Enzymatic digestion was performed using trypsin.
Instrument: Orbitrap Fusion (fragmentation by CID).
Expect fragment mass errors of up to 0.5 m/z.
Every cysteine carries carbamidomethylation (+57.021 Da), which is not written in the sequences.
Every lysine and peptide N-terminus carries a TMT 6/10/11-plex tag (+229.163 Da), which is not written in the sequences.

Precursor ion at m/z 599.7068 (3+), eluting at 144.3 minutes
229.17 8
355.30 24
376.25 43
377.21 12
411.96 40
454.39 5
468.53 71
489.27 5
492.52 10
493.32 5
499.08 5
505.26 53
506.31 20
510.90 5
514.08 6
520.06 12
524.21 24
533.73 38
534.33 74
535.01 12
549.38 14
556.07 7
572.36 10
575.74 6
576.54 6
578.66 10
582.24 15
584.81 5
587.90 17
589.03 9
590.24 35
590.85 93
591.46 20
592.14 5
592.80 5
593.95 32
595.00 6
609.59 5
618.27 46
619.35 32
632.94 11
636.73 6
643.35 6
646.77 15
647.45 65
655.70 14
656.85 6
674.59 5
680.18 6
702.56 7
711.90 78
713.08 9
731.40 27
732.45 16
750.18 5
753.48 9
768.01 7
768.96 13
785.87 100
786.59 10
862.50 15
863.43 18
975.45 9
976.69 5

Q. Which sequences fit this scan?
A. ISAAHIIMIIEK [high]

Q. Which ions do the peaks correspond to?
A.
m/z 355.30: b5(2+)
m/z 376.25: y1
m/z 377.21: y1 iso1
m/z 411.96: b6(2+)
m/z 468.53: b7(2+)
m/z 505.26: y2
m/z 506.31: y2 iso1
m/z 533.73: b8(2+)
m/z 572.36: b4
m/z 590.85: b9(2+)
m/z 593.95: precursor-H2O(3+)
m/z 618.27: y3
m/z 646.77: b10(2+)
m/z 702.56: b11-H2O(2+)
m/z 711.90: b11(2+)
m/z 731.40: y4
m/z 732.45: y4 iso1
m/z 862.50: y5
m/z 975.45: y6

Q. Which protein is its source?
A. ATP-dependent translocase ABCB1 (ABCB1, P08183), residues 1003 to 1014.

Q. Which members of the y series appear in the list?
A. y1, y2, y3, y4, y5 and y6.

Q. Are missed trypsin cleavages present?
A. No.

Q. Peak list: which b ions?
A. b4, b5, b6, b7, b8, b9, b10 and b11.